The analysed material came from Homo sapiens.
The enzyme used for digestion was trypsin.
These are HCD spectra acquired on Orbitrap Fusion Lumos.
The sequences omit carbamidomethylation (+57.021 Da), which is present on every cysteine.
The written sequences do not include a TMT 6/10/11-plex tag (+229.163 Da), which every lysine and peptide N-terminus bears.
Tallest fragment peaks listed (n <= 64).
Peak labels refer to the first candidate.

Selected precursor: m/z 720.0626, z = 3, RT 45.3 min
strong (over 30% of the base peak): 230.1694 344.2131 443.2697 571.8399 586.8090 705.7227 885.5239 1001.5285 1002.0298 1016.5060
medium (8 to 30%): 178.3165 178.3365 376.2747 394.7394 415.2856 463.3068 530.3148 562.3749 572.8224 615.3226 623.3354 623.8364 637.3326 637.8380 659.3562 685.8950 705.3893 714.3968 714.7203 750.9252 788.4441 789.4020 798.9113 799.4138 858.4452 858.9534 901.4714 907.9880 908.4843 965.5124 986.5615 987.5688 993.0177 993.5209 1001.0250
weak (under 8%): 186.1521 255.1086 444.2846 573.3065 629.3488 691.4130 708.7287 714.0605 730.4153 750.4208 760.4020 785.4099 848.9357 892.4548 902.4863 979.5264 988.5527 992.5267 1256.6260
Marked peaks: 376.2747 y1 +K, 463.3068 y2 +S, 562.3749 y3 +V, 691.4130 y4 +E, 394.7394 y5++ +P, 885.5239 y6 +P, 443.2697 y6++, 986.5615 y7 +T, 571.8399 y8++ +R, 629.3488 y9++ +D, 685.8950 y10++ +L, 750.4208 y11++ +E, 858.4452 y13++ +SE, 907.9880 y14++ +V, 344.2131 b1 +N, 530.3148 b3 +VS, 659.3562 b4 +E, 901.4714 b6 +EL, 1016.5060 b7 +D, 586.8090 b8++ +R, 637.3326 b9++ +T, 798.9113 b12++ +PPE, 1256.6260 b9-NH3, 415.2856 a2, 714.0605 precursor-H2O+++, 714.3968 precursor-NH3+++, 230.1694 whole tag, 637.8380 b9++ M+1, 750.9252 y11++ M+1, 799.4138 b12++ M+1, 908.4843 y14++ M+1, 987.5688 y7 M+1
Peptide: NVSEELDRTPPEVSK [very high]
PTMs: only the fixed ones
Monoisotopic mass: 2157.1683 Da
Share of listed intensity explained: 54%
Protein's organism: Homo sapiens
Neutral mass: 2157.166 Da
Residues whose order the peaks leave open: none